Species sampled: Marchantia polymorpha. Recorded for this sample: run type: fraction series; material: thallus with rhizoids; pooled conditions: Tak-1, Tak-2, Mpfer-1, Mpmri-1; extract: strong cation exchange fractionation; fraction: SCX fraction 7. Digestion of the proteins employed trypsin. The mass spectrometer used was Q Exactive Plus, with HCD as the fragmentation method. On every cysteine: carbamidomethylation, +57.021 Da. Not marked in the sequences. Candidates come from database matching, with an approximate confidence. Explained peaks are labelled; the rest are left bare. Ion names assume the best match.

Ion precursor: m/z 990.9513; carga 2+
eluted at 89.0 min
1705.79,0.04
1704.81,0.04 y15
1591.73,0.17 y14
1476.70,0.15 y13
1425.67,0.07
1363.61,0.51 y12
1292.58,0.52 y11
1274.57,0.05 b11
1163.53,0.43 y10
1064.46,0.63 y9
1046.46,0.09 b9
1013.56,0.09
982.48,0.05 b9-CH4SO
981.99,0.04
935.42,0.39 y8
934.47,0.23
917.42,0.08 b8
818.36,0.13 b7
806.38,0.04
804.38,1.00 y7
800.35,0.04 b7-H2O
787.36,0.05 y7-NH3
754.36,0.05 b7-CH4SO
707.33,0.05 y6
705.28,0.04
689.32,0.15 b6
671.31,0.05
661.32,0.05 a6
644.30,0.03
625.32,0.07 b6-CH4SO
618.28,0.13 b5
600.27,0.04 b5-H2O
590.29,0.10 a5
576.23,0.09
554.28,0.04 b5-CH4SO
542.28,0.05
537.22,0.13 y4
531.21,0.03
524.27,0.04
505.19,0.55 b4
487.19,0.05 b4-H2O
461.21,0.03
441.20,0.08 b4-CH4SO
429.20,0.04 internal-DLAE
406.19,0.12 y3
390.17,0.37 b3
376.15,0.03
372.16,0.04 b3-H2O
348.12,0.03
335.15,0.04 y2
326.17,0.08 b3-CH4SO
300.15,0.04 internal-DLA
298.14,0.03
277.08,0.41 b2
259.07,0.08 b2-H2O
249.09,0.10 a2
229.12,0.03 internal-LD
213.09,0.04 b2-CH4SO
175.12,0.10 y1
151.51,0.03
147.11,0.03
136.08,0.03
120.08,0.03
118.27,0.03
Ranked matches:
1. M[Oxidation]ELDLAEVEMPGLMACR [firm]
Molecular formula: C81H137N21O28S4
Error: +2.8 ppm
Backbone bonds with an ion: 14 of 16
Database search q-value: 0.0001
Precursor neutral mass: 1979.888 Da
Order taken from the database: M1-E2, G12-L13